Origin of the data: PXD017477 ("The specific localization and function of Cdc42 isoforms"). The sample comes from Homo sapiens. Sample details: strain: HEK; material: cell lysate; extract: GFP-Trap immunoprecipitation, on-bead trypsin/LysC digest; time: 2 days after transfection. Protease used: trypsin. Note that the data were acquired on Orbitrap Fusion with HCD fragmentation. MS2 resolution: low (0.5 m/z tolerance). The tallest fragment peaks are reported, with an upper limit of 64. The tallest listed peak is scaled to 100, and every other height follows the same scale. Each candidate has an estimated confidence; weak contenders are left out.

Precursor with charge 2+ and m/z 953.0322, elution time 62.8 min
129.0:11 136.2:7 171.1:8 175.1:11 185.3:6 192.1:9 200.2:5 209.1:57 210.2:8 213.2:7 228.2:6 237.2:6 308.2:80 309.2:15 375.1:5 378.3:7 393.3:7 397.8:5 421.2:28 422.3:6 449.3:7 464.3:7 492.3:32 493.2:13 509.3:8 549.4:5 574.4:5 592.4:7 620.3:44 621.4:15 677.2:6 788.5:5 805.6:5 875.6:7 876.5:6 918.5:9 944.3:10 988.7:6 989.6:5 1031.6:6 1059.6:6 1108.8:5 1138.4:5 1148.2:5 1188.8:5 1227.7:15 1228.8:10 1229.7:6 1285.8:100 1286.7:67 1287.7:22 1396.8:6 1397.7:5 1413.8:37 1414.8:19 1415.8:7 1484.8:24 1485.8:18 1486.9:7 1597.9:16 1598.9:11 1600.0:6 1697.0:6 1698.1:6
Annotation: 175.1 (y1), 192.1 (b2-17), 209.1 (b2), 308.2 (b3), 375.1 (y3), 393.3 (a4), 421.2 (b4), 422.3 (b4 13C), 464.3 (a5), 492.3 (b5), 493.2 (b5 13C), 574.4 (y5), 592.4 (a6), 620.3 (b6), 621.4 (b6 13C), 788.5 (y7), 875.6 (y8), 944.3 (precursor-18^2), 988.7 (y9), 1059.6 (y10), 1188.8 (y11), 1285.8 (y12), 1286.7 (y12 13C), 1396.8 (y13-17), 1397.7 (y13-17 13C), 1413.8 (y13), 1414.8 (y13 13C), 1484.8 (y14), 1485.8 (y14 13C), 1597.9 (y15), 1598.9 (y15 13C), 1697.0 (y16), 1698.1 (y16 13C)
Interpretation: AHVLAQPEAISTIAQSLR (0.99)
Mass error: +1.0 ppm
Protein: Disheveled-associated activator of morphogenesis 2 (DAAM2, Q86T65)
Location: 192-209
Species: Homo sapiens
Precursor neutral mass: 1904.050 Da